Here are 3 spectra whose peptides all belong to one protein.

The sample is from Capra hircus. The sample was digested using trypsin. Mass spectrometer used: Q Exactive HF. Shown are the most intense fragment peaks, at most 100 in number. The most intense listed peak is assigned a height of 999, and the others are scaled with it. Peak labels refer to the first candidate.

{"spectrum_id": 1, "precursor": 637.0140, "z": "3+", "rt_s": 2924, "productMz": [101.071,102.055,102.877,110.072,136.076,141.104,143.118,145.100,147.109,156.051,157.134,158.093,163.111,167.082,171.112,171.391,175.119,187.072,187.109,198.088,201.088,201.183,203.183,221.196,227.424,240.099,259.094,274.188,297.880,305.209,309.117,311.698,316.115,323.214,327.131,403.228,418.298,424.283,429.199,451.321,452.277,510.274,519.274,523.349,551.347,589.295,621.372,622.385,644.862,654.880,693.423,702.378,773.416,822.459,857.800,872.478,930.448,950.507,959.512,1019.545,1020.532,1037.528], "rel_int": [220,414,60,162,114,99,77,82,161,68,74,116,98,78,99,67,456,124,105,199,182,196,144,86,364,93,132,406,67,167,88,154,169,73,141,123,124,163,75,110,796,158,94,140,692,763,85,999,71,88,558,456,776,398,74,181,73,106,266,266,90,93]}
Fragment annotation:
175.119: y1
274.188: y2
403.228: y3
589.295: y5
702.378: y6
773.416: y7
872.478: y8
959.512: y9
452.277: b1
551.347: b2
622.385: b3
693.423: b4
822.459: b5
950.507: b6
158.093: y1-17
1019.545: b7-18
1020.532: b7-17
424.283: a1
523.349: a2
143.118: int VA-28
171.112: int VA
187.072: int GE
187.109: int SV
201.088: int AE
259.094: int EE
316.115: int GEE
429.199: int LGEE
101.071: immonium Q
102.055: immonium E
First choice: (+304.21)-FVAAEQSVALGEEVR
Match probability: 0.99

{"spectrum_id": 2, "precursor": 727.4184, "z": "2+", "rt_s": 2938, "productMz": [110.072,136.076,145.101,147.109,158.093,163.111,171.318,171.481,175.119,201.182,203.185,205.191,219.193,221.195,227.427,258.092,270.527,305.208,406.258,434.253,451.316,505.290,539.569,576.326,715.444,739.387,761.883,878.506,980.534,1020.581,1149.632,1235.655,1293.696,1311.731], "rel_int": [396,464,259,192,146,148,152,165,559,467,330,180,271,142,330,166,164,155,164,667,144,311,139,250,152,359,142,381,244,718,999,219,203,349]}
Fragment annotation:
175.119: y1
715.444: y7
878.506: y8
1020.581: y10
434.253: b1
505.290: b2
576.326: b3
739.387: b4
980.534: b7
158.093: y1-17
406.258: a1
136.076: immonium Y
First choice: (+304.21)-EAAYLAGLVSR
Match probability: 0.99

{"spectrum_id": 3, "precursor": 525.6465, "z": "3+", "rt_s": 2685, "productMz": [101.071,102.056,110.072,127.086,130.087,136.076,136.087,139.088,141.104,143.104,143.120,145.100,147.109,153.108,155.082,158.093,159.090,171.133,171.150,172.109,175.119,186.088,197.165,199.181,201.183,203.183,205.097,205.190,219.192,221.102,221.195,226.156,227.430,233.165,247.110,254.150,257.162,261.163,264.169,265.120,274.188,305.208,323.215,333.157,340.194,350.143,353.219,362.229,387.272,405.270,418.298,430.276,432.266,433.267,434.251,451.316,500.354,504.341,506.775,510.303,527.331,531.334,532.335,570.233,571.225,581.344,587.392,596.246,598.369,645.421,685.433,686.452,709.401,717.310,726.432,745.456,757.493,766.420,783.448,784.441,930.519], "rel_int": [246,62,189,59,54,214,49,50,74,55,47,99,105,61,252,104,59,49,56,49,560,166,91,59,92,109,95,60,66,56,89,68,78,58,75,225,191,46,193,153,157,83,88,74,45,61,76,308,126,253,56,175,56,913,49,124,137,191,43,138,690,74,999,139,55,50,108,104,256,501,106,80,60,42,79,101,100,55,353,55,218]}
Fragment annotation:
175.119: y1
274.188: y2
430.276: y4
527.331: y5
264.169: y5^2+
598.369: y6
726.432: y7
783.448: y8
930.519: y9
362.229: b1
433.267: b2
532.335: b3
645.421: b4
158.093: y1-17
257.162: y2-17
510.303: y5-17
581.344: y6-17
709.401: y7-17
766.420: y8-17
405.270: a2
504.341: a3
127.086: int PG-28
155.082: int PG
186.088: int GQ
205.097: int FG
233.165: int LF-28
254.150: int PGV
261.163: int LF
333.157: int FGQ
353.219: int PGVV
101.071: immonium Q
First choice: (+304.21)-GAVLFGQAPGVVR
Match probability: 0.99

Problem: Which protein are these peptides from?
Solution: Heat shock protein family A (Hsp70) member 12B (HSPA12B, A0A8C2QV35).

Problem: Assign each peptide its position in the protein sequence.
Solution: EAAYLAGLVSR (221-231), GAVLFGQAPGVVR (523-535), FVAAEQSVALGEEVR (577-591).

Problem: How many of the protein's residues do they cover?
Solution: 39 of its 733 residues (5%).